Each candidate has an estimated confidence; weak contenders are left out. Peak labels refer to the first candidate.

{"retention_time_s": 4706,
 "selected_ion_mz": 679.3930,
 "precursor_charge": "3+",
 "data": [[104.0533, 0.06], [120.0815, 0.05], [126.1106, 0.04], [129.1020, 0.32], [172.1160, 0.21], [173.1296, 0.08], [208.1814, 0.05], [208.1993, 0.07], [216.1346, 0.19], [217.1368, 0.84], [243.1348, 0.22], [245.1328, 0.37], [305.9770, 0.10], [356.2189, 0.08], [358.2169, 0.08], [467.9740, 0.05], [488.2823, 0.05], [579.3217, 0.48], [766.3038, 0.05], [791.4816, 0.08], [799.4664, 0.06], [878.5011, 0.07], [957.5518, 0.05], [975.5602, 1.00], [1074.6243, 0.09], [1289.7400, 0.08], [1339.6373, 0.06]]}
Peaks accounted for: y5 at 579.3217 | y7 +LV at 791.4816 | y8 +S at 878.5011 | y9 +P at 975.5602 | y9²⁺ at 488.2823 | y10 +V at 1074.6243 | y12 +SK at 1289.7400 | b2 +MI at 245.1328 | b3 +L at 358.2169 | y9-H2O at 957.5518 | a2 at 217.1368 | int SK at 216.1346 | int LE at 243.1348 | int ILE at 356.2189 | imm. M at 104.0533 | imm. F at 120.0815
Best match: MILELFSKVPSLVGSFIR - probable, 90%
Mods: none
Elemental formula: C96H158N22O24S
Calculated mass: 2035.1540 Da
Share of listed intensity explained: 78%
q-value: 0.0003
Protein's organism: Homo sapiens

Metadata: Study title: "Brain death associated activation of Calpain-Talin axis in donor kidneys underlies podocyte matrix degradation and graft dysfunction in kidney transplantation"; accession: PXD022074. The sample was sourced from Homo sapiens. Conditions of this sample: run type: fraction series; material: kidney cortex biopsy, pooled; fraction: gel slice 18. Digestion of the proteins employed trypsin. The peptides were measured on Q Exactive HF.